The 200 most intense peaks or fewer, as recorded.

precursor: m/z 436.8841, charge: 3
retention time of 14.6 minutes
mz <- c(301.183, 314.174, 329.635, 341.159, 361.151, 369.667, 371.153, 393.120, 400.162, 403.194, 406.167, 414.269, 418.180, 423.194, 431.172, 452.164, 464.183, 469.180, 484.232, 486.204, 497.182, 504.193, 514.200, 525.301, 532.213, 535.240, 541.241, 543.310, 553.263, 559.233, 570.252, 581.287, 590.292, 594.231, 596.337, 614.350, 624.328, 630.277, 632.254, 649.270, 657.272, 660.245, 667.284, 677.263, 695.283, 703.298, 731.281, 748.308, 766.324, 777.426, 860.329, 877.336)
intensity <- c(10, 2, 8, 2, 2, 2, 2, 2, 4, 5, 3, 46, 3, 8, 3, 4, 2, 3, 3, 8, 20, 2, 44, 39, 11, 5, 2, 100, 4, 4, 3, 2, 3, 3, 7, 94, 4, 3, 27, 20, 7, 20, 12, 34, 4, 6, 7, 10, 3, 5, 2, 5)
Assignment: EKC[+57.0215]NYAEIGPK
Estimated probability: 0.99
Other candidates: nothing close
Chemical formula: C56H89N15O19S
Mass error: +9.5 ppm
Share of listed intensity explained: 69%
Bond coverage: 7 of 10
From protein: Elicitin (P43SY_010850, A0AAD5Q2V7)
Protein positions: 21-31
Precursor neutral mass: 1307.630 Da
Specificity: one end was not made by the enzyme
Labelled peaks:
- y3, 301.183
- b3-H2O, 400.162
- y4, 414.269
- b3, 418.180
- b4-H2O, 514.200
- y5-H2O, 525.301
- b4, 532.213
- y5, 543.310
- y10-H2O^2, 581.287
- y10^2, 590.292
- y6-H2O, 596.337
- y6, 614.350
- a5, 667.284
- b5-H2O, 677.263
- b5, 695.283
- b6-H2O, 748.308
- b6, 766.324
- y7, 777.426
- b7-H2O, 877.336

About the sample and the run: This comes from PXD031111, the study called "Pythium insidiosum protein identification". This sample is of Pythium sp. PV So7 origin. Sample details: strain: Pi-S; material: cell-free culture filtrate; medium: Sabouraud dextrose broth; time: 7 days; treatment: 37 °C (body temperature). Cleavage enzyme: trypsin. The data come from Bruker Daltonics micrOTOF series.